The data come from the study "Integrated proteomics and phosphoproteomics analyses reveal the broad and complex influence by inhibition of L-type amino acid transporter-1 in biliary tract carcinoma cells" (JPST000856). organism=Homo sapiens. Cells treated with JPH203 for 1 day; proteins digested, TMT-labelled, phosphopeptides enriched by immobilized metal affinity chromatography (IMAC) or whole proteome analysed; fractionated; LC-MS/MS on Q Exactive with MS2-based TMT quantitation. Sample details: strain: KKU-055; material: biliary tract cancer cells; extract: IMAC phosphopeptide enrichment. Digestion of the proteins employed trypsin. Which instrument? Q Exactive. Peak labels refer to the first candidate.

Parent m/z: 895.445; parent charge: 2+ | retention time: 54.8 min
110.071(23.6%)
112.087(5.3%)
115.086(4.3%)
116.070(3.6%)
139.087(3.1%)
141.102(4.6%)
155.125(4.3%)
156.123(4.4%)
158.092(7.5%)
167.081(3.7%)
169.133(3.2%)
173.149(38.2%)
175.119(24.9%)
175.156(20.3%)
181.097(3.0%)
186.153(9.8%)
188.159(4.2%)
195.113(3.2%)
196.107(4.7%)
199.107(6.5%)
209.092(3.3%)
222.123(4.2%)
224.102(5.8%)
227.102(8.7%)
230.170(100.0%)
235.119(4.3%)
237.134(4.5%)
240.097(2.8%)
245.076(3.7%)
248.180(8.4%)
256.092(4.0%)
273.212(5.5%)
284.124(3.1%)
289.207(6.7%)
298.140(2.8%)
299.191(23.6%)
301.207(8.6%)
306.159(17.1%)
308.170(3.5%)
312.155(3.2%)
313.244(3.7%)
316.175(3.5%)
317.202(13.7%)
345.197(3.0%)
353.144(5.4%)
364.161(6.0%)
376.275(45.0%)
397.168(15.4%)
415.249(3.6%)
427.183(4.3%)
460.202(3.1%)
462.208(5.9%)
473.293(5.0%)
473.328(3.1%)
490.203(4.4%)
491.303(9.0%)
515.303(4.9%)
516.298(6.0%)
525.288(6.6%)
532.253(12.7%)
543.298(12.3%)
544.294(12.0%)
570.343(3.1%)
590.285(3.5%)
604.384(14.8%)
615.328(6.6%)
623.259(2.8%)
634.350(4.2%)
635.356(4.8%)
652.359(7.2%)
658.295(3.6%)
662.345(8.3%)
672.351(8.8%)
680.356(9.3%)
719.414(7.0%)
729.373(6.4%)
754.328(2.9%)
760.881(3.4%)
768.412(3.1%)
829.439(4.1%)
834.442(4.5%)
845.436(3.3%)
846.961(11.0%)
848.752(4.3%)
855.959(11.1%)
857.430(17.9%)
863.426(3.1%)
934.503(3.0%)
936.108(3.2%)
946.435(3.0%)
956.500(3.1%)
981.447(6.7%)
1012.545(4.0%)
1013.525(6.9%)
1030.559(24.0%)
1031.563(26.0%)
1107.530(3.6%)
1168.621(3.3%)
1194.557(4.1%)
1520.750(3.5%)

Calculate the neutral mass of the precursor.
1788.875 Da; that is (m/z − 1.00728) times 2.

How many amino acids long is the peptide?
11 residues.

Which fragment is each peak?
110.071 (Imm-H), 230.170 (whole tag), 312.155 (internal PVD), 364.161 (internal PEH), 376.275 (y1), 397.168 (b1), 427.183 (internal PVDD), 473.293 (y2-H2O), 491.303 (y2), 525.288 (b3-H3PO4), 604.384 (y3), 623.259 (b3), 662.345 (b4-H3PO4), 719.414 (y4), 834.442 (y5), 1012.545 (y7-H2O), 1013.525 (y7-NH3), 1030.559 (y7), 1031.563 (y7 iso1)

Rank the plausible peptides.
1. [TMT6plex]-S[Phospho]PEHPVDDIDK[TMT6plex] (99%)

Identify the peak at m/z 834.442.
The identity of the m/z 834.442 peak is y5: the last 5 residues (DDIDK), charge 1+.

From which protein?
Bridge-like lipid transfer protein family member 2 (BLTP2, Q14667), residues 2094 to 2104.